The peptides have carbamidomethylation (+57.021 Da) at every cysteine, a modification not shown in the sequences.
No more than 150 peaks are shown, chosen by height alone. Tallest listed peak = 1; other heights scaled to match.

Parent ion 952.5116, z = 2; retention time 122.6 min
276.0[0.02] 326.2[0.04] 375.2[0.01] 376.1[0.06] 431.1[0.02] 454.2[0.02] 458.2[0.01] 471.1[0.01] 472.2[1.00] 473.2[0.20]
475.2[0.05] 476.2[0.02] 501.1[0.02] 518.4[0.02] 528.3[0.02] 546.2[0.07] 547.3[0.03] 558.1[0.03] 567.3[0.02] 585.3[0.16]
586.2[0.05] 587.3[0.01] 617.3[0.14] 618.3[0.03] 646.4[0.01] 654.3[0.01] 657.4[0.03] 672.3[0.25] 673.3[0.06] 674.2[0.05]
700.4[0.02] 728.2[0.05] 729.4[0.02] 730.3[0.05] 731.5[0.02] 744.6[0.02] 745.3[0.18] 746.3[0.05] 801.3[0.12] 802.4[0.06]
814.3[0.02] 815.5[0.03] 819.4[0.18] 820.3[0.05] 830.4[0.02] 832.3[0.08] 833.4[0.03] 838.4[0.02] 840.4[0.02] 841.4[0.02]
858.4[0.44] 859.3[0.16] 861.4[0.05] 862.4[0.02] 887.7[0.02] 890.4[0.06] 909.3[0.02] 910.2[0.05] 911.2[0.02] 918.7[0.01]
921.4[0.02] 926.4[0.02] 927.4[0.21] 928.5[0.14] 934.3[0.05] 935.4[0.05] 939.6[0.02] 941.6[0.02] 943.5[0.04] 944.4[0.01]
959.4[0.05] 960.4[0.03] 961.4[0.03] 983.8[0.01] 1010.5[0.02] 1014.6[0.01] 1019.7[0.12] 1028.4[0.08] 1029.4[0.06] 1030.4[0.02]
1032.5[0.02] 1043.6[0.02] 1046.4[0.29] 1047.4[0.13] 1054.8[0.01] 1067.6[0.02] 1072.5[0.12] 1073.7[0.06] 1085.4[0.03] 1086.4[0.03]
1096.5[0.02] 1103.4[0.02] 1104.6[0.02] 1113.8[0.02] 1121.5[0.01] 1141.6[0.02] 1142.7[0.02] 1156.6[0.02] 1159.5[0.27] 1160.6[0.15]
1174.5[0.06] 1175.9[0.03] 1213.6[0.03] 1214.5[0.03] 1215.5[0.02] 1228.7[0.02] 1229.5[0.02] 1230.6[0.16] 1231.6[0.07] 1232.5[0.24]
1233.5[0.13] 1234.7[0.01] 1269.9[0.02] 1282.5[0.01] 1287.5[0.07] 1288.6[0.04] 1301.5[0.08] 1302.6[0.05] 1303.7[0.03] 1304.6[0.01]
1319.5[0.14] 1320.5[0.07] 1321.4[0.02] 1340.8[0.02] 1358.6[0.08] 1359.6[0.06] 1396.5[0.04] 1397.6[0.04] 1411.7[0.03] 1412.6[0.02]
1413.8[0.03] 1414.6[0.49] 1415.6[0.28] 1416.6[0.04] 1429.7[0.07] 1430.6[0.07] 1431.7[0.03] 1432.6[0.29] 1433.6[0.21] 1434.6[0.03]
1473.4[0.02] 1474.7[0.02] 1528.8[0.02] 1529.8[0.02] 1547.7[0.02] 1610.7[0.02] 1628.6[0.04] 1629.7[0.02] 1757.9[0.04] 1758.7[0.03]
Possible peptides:
  DLFVAQASLTGESLPVEK: near certain
Monoisotopic mass: 1902.9939 Da
Error: +7.8 ppm
Intensity explained: 72%
Backbone bonds with an ion: 14 of 17
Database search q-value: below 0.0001
Order taken from the database: D1-F3, P15-V16
What each peak is: y2 = 276.0, b3 = 376.1, y4-H2O = 454.2, y4 = 472.2, y4 M+1 = 473.2, b4 = 475.2, b4 M+1 = 476.2, b5-H2O = 528.3, b5 = 546.2, b5 M+1 = 547.3, y5 = 585.3, y5 M+1 = 586.2, y6 = 672.3, y6 M+1 = 673.3, b6 = 674.2, b7-NH3 = 728.2, b7-NH3 M+1 = 729.4, b7 = 745.3, b7 M+1 = 746.3, y7 = 801.3, y7 M+1 = 802.4, b8 = 832.3, b8 M+1 = 833.4, y8-H2O = 840.4, y8 = 858.4, y8 M+1 = 859.3, b9-H2O = 927.4, b9-H2O M+1 = 928.5, precursor-H2O(2+) = 943.5, y9 = 959.4, y9 M+1 = 960.4, b10-H2O = 1028.4, b10 = 1046.4, b10 M+1 = 1047.4, y10 = 1072.5, y10 M+1 = 1073.7, b11-H2O = 1085.4, b11 = 1103.4, b11 M+1 = 1104.6, y11-H2O = 1141.6, y11-H2O M+1 = 1142.7, y11 = 1159.5, y11 M+1 = 1160.6, y12-NH3 = 1213.6, b12-H2O = 1214.5, y12 = 1230.6, y12 M+1 = 1231.6, b12 = 1232.5, b12 M+1 = 1233.5, b13-H2O = 1301.5, b13 = 1319.5, b13 M+1 = 1320.5, y13 = 1358.6, y13 M+1 = 1359.6, y14-H2O = 1411.7, b14-H2O = 1414.6, y14 = 1429.7, y14 M+1 = 1430.6, b14 = 1432.6, b14 M+1 = 1433.6, b16-H2O = 1610.7, b17 = 1757.9

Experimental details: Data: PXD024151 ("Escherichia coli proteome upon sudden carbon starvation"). The origin of the sample is Escherichia coli. Conditions of this sample: material: cells. Digest: trypsin. These are CID spectra acquired on LTQ Orbitrap Elite. Low-resolution MS/MS; allow 0.5 m/z on fragment masses.